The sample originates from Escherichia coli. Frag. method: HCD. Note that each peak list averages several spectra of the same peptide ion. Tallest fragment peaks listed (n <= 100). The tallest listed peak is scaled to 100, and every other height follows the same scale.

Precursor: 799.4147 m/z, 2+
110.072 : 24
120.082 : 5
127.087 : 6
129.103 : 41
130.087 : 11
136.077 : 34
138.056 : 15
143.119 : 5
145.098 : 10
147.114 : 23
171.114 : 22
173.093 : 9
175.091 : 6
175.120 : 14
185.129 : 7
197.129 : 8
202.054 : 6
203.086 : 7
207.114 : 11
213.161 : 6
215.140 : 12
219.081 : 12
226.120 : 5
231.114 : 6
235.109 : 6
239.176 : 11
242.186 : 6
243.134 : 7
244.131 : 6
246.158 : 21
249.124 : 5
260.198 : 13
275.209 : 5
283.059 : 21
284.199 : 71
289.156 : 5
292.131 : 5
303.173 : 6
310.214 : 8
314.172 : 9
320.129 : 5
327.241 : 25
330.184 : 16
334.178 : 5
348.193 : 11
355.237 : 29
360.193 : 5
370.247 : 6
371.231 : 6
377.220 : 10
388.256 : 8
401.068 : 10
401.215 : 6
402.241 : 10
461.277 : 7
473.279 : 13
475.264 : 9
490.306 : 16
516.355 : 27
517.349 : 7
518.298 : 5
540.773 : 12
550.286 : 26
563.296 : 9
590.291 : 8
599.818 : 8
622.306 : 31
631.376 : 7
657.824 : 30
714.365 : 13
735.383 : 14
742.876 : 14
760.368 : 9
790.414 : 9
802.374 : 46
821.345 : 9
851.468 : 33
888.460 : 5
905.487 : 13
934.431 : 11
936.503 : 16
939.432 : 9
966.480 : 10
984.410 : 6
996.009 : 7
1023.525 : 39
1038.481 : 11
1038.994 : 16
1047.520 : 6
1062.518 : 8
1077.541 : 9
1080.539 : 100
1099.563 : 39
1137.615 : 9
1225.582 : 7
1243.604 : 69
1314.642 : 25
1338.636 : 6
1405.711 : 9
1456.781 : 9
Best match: LGLAYGGDGYDKQLK, confident
Molecular formula: C72H112N18O23; Bond coverage: 12 of 14; Protein match: ATP-dependent RNA helicase RhlB (rhlB, P0A8J8); Protein positions: 115-129
Annotated peaks: [(129.103, "y1-H2O"), (130.087, "y1-NH3"), (136.077, "immonium Y"), (143.119, "a2"), (147.114, "y1"), (171.114, "b2"), (185.129, "internal LA"), (207.114, "internal AY-CO"), (235.109, "internal AY"), (242.186, "y2-H2O"), (244.131, "internal DK"), (260.198, "y2"), (284.199, "b3"), (292.131, "internal AYG"), (327.241, "a4"), (348.193, "internal LAY"), (355.237, "b4"), (370.247, "y3-H2O"), (371.231, "y3-NH3"), (388.256, "y3"), (490.306, "a5"), (516.355, "y4"), (517.349, "y4 M+1"), (518.298, "b5"), (540.773, "y10²⁺"), (622.306, "y11²⁺"), (631.376, "y5"), (657.824, "y12²⁺"), (714.365, "y13²⁺"), (742.876, "y14²⁺"), (790.414, "precursor-H2O²⁺"), (851.468, "y7"), (1023.525, "y9"), (1080.539, "y10"), (1225.582, "y11-H2O"), (1243.604, "y11"), (1314.642, "y12"), (1338.636, "b13")]